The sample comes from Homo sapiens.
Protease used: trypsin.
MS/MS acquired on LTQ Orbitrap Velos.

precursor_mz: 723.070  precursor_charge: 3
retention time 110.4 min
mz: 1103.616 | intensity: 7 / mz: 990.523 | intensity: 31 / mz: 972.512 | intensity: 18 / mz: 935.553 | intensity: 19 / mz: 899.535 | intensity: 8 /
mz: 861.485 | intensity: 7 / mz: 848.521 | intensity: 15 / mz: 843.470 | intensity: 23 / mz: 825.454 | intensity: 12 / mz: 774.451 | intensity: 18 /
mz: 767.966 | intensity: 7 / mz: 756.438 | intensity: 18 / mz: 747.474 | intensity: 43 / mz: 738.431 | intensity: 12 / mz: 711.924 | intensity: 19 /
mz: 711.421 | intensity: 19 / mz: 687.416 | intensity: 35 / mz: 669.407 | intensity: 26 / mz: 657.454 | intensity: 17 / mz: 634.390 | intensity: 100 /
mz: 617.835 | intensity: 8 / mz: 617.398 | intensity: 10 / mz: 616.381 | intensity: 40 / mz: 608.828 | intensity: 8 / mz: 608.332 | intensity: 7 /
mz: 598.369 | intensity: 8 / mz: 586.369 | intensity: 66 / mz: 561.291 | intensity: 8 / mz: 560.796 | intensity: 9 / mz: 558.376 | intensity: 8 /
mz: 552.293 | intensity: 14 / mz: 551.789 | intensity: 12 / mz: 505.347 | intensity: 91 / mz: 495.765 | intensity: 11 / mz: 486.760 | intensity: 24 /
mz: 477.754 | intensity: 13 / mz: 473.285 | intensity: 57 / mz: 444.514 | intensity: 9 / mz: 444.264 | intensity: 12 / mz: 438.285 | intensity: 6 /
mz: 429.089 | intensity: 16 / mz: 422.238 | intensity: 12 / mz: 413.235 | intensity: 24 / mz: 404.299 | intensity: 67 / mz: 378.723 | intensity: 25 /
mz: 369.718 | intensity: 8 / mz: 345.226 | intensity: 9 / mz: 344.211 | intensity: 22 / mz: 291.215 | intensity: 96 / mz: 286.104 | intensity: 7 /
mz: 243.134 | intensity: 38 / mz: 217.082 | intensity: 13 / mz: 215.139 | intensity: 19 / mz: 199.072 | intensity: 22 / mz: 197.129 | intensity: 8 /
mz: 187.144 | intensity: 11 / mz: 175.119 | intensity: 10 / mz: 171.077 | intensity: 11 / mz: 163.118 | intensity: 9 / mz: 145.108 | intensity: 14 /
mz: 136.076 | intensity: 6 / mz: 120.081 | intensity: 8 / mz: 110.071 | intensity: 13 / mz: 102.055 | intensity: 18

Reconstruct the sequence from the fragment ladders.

Precursor at m/z 723.070 and 3+, hence neutral mass 2166.188 Da.

y ladder, read from the C-terminal end, beginning with water plus a proton (19.018):
y1 291.215: +272.197 = K(+144.10)
y2 404.299: +113.084 = L/I
y3 505.347: +101.048 = T
y4 634.390: +129.043 = E
y5 747.474: +113.084 = L/I
y6 848.521: +101.047 = T
y7 935.553: +87.032 = S
Gap from the last y ion to MH+: 1231.64 = a stretch of undetermined residues

b series, read from the N-terminus, starting from a proton (1.007):
b2 345.226: +344.219 = maybe L/I + S, or T + V, after taking off the terminal +144.10; order not shown
b3 473.285: +128.059 = Q
b4 586.369: +113.084 = L/I
b5 687.416: +101.047 = T
b6 774.451: +87.035 = S
b7 861.485: +87.034 = S
b8 990.523: +129.038 = E
b9 1103.616: +113.093 = L/I

From b 1103.616, y 935.553 and the neutral mass: 129.03 = E

So far the sequence reads <gap 344.219>QLTSSELESTLETLK[+144.1021], with masses in place of the unread parts. L stands for leucine or isoleucine, which have the same mass.

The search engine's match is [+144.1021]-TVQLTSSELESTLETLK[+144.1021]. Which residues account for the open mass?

344.219 Da is [+144.1021]-TV, whose residues add up to 344.218.
Total: 2166.187 Da calculated, 2166.188 Da from the precursor.

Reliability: secure
Matched peaks:
E immonium 102.055
intact tag 145.108
int LT-CO 187.144
int LT-H2O 197.129
int SE-H2O 199.072
int LT 215.139
int SE 217.082
int EL 243.134
y1 291.215
b2 345.226
y2 404.299
b3 473.285
y3 505.347
a4 558.376
b4 586.369
y15³⁺ 608.332
y4-H2O 616.381
y4 634.390
b5-H2O 669.407
b5 687.416
y5 747.474
b6-H2O 756.438
b6 774.451
b7-H2O 843.470
y6 848.521
b7 861.485
y7 935.553
b8-H2O 972.512
b8 990.523
b9 1103.616